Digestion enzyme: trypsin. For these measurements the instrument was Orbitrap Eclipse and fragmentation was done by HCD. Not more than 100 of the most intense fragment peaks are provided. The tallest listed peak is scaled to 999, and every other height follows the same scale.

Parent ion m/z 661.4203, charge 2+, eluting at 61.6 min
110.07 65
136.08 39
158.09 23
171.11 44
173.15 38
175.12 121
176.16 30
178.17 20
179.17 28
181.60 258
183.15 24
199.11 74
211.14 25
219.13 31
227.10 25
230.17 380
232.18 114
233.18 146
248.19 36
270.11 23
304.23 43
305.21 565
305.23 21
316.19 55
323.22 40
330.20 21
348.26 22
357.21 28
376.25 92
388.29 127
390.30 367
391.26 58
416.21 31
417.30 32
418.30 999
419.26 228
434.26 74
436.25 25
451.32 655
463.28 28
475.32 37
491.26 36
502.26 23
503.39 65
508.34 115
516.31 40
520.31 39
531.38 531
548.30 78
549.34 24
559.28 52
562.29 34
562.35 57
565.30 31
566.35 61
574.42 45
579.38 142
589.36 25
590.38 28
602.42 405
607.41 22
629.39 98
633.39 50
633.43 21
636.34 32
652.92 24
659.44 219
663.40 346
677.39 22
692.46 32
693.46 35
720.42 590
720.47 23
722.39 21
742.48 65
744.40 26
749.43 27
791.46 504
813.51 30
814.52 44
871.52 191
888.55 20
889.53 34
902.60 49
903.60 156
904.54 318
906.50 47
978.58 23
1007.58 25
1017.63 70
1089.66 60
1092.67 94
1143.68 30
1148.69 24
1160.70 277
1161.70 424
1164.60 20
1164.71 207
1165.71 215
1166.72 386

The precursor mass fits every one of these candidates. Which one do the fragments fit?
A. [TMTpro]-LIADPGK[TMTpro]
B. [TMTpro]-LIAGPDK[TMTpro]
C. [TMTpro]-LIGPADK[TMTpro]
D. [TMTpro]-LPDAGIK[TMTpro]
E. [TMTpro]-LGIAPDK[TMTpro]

B, that is, [TMTpro]-LIAGPDK[TMTpro].

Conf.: fairly high
Other candidates: [TMTpro]-LLAGPDK[TMTpro] [very low]
Fragment assignments, taking the likeliest candidate: 270.11 -> internal GPD, 305.21 -> whole tag, 390.30 -> a1, 418.30 -> b1, 451.32 -> y1, 503.39 -> a2, 531.38 -> b2, 566.35 -> y2, 574.42 -> a3, 602.42 -> b3, 659.44 -> b4, 663.40 -> y3, 720.42 -> y4, 791.46 -> y5, 871.52 -> b6, 904.54 -> y6